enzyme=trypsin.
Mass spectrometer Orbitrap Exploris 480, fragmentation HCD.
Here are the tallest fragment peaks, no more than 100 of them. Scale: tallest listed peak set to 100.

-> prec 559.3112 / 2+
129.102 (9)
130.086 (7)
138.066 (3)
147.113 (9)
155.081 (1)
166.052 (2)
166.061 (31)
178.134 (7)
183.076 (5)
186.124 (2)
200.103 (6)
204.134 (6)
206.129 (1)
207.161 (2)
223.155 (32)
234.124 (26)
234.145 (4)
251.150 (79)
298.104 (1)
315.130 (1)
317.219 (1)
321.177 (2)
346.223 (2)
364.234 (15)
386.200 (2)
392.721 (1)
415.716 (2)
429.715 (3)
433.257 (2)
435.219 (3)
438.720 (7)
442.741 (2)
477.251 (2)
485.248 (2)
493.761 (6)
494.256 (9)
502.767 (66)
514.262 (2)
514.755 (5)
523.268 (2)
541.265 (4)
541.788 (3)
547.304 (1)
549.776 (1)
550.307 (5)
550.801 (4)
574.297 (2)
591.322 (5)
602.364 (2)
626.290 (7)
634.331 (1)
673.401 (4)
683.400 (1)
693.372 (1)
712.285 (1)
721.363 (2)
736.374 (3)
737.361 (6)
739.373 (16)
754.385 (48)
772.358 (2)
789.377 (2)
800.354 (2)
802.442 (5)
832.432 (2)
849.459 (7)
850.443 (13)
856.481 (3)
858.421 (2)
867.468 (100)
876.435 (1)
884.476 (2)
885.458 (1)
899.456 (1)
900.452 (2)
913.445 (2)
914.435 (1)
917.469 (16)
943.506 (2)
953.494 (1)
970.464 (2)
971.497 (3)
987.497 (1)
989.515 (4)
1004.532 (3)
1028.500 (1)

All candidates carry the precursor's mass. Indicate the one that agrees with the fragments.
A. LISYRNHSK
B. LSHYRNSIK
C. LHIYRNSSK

The answer is C. Matched fragment ions of the b and y series: 9 for A, 7 for B and 15 for C.

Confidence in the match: very high, 99%
Annotation: [(867.468, "y7+"), (251.150, "b2+"), (502.767, "y8++"), (754.385, "y6+"), (223.155, "a2+"), (364.234, "b3+"), (850.443, "y7-NH3+"), (494.256, "y8-NH3++"), (147.113, "y1+"), (129.102, "y1-H2O+"), (849.459, "y7-H2O+"), (130.086, "y1-NH3+"), (493.761, "y8-H2O++"), (737.361, "y6-NH3+"), (591.322, "y5+"), (550.307, "precursor-H2O++"), (234.145, "y2+"), (550.801, "precursor-NH3++"), (736.374, "y6-H2O+"), (971.497, "b8+"), (435.219, "y4+"), (1004.532, "y8+"), (856.481, "a7+"), (442.741, "b7++"), (574.297, "y5-NH3+"), (321.177, "y3+"), (884.476, "b7+"), (433.257, "int. IYR"), (943.506, "a8+"), (346.223, "b3-H2O+"), (477.251, "b8-H2O++"), (987.497, "y8-NH3+"), (953.494, "b8-H2O+"), (683.400, "b5+")]